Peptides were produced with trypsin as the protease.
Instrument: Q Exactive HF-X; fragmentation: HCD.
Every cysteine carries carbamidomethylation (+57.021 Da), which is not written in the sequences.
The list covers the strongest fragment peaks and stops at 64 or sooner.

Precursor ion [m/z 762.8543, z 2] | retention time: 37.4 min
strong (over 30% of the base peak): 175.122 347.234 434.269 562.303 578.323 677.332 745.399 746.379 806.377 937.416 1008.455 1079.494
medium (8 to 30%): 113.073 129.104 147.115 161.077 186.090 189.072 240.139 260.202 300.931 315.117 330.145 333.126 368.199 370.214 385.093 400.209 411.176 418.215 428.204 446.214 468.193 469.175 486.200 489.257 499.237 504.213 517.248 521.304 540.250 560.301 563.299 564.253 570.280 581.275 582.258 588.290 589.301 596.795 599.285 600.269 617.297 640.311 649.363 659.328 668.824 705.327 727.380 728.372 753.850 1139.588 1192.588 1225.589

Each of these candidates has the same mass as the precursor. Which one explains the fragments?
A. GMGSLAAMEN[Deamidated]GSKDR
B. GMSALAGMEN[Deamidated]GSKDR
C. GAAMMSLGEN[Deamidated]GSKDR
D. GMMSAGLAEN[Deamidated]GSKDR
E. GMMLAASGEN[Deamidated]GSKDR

It is A, GMGSLAAMEN[Deamidated]GSKDR. Match counts for b and y ions: 16 for A, 8 for B, 4 for C, 6 for D and 6 for E.

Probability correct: 99%
Identified fragments:
1008.455,y9
1079.494,y10
562.303,y5
937.416,y8
677.332,y6
806.377,y7
175.122,y1
540.250,y10^2+
668.824,y13^2+
753.850,precursor-H2O^2+
499.237,b6-H2O
428.204,b5-H2O
1192.588,y11
596.795,y11^2+
418.215,a5
333.126,b4
570.280,b7-H2O
161.077,a2
189.072,b2
588.290,b7
446.214,b5
517.248,b6
489.257,a6
315.117,b4-H2O
640.311,y12^2+